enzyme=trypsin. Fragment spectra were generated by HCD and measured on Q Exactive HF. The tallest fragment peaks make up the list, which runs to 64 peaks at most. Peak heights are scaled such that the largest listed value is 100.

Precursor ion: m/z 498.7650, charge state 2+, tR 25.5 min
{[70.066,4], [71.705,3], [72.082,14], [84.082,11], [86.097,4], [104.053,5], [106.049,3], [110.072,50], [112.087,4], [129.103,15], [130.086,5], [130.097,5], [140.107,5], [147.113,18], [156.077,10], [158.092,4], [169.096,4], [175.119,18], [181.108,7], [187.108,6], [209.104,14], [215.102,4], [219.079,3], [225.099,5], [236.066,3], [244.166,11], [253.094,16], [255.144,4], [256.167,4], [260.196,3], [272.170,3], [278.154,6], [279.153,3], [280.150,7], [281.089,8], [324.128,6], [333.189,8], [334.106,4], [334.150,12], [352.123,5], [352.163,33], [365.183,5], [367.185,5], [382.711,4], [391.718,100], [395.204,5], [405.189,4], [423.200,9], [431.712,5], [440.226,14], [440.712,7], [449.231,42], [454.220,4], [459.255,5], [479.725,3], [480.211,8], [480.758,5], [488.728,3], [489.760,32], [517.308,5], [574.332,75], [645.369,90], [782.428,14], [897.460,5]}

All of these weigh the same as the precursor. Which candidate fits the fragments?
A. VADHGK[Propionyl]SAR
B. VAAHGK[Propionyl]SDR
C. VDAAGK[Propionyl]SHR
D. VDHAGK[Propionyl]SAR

Option: D; peptide: VDHAGK[Propionyl]SAR.

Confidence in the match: strong, 90%
Peak assignments:
  391.72 y7++
  645.37 y6+
  574.33 y5+
  110.07 immonium H
  449.23 y8++
  352.16 b3+
  489.76 prec-H2O++
  175.12 y1+
  253.09 internal DH
  209.10 internal HA
  72.08 immonium V
  440.23 y8-H2O++
  782.43 y7+
  334.15 b3-H2O+
  423.20 b4+
  333.19 y3+
  181.11 internal HA-CO
  187.11 a2+
  324.13 internal DHA
  367.19 b7-H2O++
  225.10 internal DH-CO
  897.46 y8+
  517.31 y4+
  395.20 a4+
  405.19 b4-H2O+
  382.71 y7-H2O++
  215.10 b2+
  112.09 immonium R-NH3
  158.09 y1-NH3+
  279.15 y5-NH3++